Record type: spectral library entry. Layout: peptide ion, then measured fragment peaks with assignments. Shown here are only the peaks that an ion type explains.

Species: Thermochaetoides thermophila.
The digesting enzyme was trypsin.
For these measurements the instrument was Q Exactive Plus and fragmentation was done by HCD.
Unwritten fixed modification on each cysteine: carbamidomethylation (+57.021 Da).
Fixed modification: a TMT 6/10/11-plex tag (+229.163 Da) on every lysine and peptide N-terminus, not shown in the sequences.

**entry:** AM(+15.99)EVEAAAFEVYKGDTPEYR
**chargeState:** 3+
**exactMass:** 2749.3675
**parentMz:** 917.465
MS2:
120.080/0.11 (immonium F)
136.075/0.06 (immonium Y)
175.118/0.07 (y1)
230.170/0.20 (whole tag)
301.206/0.06 (b1)
338.181/0.13 (y2)
564.277/0.05 (y4)
665.324/0.25 (y5)
728.879/0.05 (y10++)
837.368/0.05 (y7)
896.129/1.00 (prec-CH4SO+++)
902.459/0.04 (y13++)
954.504/0.04 (b8-CH4SO)
973.492/0.05 (y15++)
1018.507/0.04 (b8)
1043.528/0.10 (b15++)
1207.098/0.06 (b18++)
$$$$
Est. probability: 99%

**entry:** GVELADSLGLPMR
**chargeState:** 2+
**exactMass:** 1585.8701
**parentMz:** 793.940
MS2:
158.092/0.03 (y1-NH3)
175.118/0.22 (y1)
201.105/0.06 (int PM-CO)
229.100/0.06 (int PM)
230.169/0.34 (whole tag)
287.191/0.13 (b1)
289.132/0.05 (y2-NH3)
358.264/0.14 (a2)
386.184/0.49 (y3-NH3)
386.259/0.18 (b2)
403.211/0.18 (y3)
487.307/0.07 (a3)
515.302/0.32 (b3)
516.299/0.08 (y4)
573.315/0.07 (y5)
600.392/0.04 (a4)
628.387/0.19 (b4)
686.405/0.04 (y6)
699.423/0.15 (b5)
773.432/1.00 (y7)
784.935/0.14 (prec-H2O++)
814.449/0.72 (b6)
873.487/0.16 (a7)
883.468/0.05 (b7-H2O)
888.459/0.11 (y8)
901.481/0.20 (b7)
959.496/0.18 (y9)
986.571/0.05 (a8)
996.557/0.04 (b8-H2O)
1014.565/0.10 (b8)
1071.586/0.48 (b9)
1156.675/0.07 (a10)
1184.670/0.29 (b10)
1201.621/0.17 (y11)
1300.688/0.07 (y12)
$$$$
Est. probability: 99%